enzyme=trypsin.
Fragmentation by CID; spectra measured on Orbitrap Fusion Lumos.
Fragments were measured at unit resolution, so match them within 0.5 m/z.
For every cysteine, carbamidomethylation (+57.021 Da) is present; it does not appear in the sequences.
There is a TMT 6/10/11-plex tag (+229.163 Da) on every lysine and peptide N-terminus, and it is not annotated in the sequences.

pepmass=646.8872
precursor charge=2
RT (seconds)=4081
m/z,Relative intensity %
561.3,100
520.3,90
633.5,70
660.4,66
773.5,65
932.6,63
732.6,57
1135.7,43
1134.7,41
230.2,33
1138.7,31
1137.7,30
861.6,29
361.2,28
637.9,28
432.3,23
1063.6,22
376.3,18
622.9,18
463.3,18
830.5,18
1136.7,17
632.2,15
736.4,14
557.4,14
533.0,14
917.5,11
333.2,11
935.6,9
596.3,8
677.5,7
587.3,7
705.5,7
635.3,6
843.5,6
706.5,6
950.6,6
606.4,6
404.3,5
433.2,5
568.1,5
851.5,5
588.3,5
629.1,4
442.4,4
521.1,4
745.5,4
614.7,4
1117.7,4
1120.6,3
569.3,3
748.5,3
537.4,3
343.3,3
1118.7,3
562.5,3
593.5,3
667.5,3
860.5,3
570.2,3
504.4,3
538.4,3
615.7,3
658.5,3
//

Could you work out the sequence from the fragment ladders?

Precursor: m/z 646.8872; charge: 2+; neutral mass: 1291.760 Da.

y-ion series, C-terminus onward, starting at 19.018 (water plus a proton):
y1 376.3: +357.3 = K(+229.16)
y2 463.3: +87.0 = S
y3 520.3: +57.0 = G
y4 633.5: +113.2 = L/I
y5 732.6: +99.1 = V
y6 861.6: +129.0 = E
y7 932.6: +71.0 = A
Delta mass, final y ion to intact peptide (MH+): 360.2 = M with the terminal +229.16

With a proton (1.007) as the starting point, the b ladder from the N-terminus reads:
b1 361.2: +360.2 = M with the terminal +229.16
b2 432.3: +71.1 = A
b3 561.3: +129.0 = E
b4 660.4: +99.1 = V
b5 773.5: +113.1 = L/I
b6 830.5: +57.0 = G
b7 917.5: +87.0 = S
Subtracting water and the last b ion from MH+: 357.3 = K(+229.16)

Assigned peptide MAEVIGSK, theoretical mass 1291.758 Da. The masses do not tell L from I, so that choice is not read from the ladders.

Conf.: 99%
Ions assigned:
* 561.3 = b3
* 520.3 = y3
* 633.5 = y4
* 660.4 = b4
* 773.5 = b5
* 932.6 = y7
* 732.6 = y5
* 861.6 = y6
* 361.2 = b1
* 637.9 = precursor-H2O++
* 432.3 = b2
* 376.3 = y1
* 463.3 = y2
* 830.5 = b6
* 917.5 = b7
* 333.2 = a1
* 843.5 = y6-H2O
* 404.3 = a2
* 433.2 = b2 iso1
* 745.5 = a5
* 562.5 = b3 iso1